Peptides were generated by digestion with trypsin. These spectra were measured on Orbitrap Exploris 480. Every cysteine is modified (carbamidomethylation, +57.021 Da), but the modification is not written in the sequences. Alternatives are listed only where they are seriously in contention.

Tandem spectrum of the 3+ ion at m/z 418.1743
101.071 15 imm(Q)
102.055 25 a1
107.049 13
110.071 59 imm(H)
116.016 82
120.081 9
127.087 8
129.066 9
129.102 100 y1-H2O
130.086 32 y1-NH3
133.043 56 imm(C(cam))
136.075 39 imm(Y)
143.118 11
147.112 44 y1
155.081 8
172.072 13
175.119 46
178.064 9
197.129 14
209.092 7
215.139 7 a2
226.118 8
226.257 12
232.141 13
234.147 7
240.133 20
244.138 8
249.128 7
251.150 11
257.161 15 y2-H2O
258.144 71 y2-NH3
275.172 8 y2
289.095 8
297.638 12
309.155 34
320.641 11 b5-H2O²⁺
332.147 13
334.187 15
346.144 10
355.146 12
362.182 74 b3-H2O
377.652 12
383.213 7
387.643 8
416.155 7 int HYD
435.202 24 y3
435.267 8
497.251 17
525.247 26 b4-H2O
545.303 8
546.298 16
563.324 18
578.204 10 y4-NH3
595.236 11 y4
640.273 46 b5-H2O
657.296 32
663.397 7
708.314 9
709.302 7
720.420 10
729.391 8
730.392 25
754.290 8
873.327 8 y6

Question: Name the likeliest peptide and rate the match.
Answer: ELHYDCCQK [secure]